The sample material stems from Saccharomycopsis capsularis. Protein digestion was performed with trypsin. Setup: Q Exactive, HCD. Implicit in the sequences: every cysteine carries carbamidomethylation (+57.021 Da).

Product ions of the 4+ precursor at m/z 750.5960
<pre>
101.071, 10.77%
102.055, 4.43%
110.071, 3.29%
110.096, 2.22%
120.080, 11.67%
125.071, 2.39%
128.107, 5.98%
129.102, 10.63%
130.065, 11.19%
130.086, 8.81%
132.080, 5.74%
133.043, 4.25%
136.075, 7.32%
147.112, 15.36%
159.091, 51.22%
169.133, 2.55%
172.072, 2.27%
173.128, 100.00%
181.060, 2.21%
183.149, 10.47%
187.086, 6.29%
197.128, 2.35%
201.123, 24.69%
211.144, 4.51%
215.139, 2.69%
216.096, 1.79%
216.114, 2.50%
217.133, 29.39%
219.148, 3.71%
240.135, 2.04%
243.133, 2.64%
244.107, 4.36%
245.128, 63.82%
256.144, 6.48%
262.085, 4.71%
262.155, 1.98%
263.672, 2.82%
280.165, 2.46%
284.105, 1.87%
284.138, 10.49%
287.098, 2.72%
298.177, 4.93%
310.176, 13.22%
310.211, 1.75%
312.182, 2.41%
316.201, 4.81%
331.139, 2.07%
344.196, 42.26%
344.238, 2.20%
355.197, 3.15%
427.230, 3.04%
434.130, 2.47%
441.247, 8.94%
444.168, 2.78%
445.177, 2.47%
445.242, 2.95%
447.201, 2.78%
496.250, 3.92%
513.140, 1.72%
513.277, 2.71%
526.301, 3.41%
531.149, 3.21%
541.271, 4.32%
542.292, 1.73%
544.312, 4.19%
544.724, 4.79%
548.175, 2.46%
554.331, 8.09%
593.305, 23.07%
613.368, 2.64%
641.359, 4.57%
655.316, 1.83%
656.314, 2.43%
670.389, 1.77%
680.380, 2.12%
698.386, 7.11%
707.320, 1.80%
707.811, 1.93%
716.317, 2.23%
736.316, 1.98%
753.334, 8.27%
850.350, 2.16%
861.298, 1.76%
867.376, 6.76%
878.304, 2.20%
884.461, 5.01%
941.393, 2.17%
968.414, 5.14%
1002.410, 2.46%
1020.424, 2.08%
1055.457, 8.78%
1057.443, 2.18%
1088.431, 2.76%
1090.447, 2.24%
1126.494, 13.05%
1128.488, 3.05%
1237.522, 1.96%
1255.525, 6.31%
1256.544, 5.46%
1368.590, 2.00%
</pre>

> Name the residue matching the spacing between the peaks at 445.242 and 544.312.
The gap is 99.070, which matches valine (V), residue mass 99.068.

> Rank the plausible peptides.
TVPFVPISGWNGDNM(ox)IEASTNCPWYK [0.98]

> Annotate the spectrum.
  102.055 E immonium
  120.080 F immonium
  129.102 y1-H2O
  130.086 y1-NH3
  133.043 C(cam) immonium
  136.075 Y immonium
  147.112 y1
  159.091 W immonium
  169.133 internal VP-CO
  172.072 internal NG
  173.128 a2
  183.149 internal PI-CO
  197.128 internal VP
  201.123 b2
  211.144 internal PI
  215.139 internal IE-CO
  216.096 internal TN
  216.114 internal GW-CO
  217.133 internal PF-CO
  243.133 internal IE
  244.107 internal GW
  245.128 internal PF
  256.144 internal PW-CO
  262.085 internal NM(ox)
  280.165 b3-H2O
  284.138 internal PW
  287.098 internal NGD
  298.177 b3
  310.176 y2
  310.211 internal VPI
  331.139 internal SGW
  344.196 internal VPF
  355.197 internal PISG
  427.230 b4-H2O
  434.130 internal GDNM(ox)
  441.247 internal PFVP
  444.168 internal CPW
  445.242 b4
  447.201 internal PWY
  496.250 y3
  526.301 b5-H2O
  541.271 internal PISGW
  544.312 b5
  554.331 internal PFVPI
  593.305 y4
  613.368 a6
  641.359 b6
  655.316 internal PISGWN
  736.316 y5-NH3
  753.334 y5
  850.350 y6-NH3
  867.376 y6
  968.414 y7
  1055.457 y8
  1126.494 y9
  1237.522 y10-H2O
  1255.525 y10